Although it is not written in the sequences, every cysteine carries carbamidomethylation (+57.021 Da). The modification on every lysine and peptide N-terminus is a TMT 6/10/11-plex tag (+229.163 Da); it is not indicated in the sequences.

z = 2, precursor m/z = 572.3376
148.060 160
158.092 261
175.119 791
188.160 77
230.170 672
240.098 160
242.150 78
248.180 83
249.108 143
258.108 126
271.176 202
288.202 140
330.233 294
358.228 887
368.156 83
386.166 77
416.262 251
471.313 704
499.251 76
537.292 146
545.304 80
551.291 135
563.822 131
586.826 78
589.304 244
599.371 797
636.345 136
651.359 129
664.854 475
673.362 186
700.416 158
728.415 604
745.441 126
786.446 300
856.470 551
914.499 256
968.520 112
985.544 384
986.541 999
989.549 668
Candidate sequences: {"QLQEQIR": "toss-up, 60%", "QLQEQLR": "long shot, 35%"}
Observed mass: 1142.661 Da
Annotated peaks (best match): y1+ = 175.119, y2+ = 288.202, y3+ = 416.262, y4+ = 545.304, y5+ = 673.362, y6+ = 786.446, b1+ = 358.228, b2+ = 471.313, b3+ = 599.371, b4+ = 728.415, b5+ = 856.470, y1-NH3+ = 158.092, y2-NH3+ = 271.176, a1+ = 330.233, a4+ = 700.416, precursor-NH3++ = 563.822, internal QE-H2O = 240.098, internal LQ = 242.150, internal QE = 258.108, internal QEQ-H2O = 368.156, internal QEQ = 386.166, internal LQEQ = 499.251, intact tag = 230.170

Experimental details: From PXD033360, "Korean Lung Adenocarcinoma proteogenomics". The sample comes from Homo sapiens. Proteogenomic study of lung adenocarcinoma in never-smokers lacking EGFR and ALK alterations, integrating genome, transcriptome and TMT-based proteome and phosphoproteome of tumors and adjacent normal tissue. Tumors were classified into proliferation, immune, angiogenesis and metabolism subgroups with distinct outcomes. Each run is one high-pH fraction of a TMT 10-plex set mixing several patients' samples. Protease for the digest: trypsin. Instrument used: Q Exactive. Fragmentation used: HCD.